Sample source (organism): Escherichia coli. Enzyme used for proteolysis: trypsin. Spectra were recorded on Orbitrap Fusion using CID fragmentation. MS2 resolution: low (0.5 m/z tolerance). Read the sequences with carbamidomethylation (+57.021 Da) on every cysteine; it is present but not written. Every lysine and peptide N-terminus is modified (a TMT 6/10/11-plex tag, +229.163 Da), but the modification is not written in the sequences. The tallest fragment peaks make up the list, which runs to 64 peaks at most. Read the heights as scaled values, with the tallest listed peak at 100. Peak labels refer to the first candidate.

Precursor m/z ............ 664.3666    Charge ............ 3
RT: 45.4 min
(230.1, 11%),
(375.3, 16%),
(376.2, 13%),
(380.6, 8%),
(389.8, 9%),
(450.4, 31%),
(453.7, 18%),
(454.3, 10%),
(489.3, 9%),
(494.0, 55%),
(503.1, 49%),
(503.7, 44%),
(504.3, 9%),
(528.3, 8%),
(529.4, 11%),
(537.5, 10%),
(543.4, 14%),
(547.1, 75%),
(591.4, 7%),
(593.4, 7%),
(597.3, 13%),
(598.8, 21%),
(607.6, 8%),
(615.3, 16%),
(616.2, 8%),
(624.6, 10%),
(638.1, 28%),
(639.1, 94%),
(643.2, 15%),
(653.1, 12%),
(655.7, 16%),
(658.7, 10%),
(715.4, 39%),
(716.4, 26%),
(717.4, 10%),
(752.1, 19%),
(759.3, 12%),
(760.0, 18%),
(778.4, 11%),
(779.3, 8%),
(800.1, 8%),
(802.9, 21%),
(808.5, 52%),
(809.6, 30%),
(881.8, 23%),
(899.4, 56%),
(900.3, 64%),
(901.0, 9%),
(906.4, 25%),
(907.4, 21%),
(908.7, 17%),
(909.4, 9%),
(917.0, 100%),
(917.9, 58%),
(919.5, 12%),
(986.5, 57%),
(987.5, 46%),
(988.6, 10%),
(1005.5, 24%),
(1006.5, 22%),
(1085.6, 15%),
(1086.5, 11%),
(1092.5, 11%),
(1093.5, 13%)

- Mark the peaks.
  375.3 (y3) | 899.4 (y8) | 450.4 (y8++) | 986.5 (y9) | 494.0 (y9++) | 1085.6 (y10) | 543.4 (y10++) | 607.6 (y11++) | 528.3 (b3) | 615.3 (b4) | 778.4 (b5) | 906.4 (b6) | 1005.5 (b7) | 547.1 (b8++) | 597.3 (b4-H2O) | 800.1 (b13-H2O++) | 616.2 (b4 isotope) | 1086.5 (y10 isotope)

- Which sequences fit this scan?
  NIASYQVSPNDVVSIR, 99%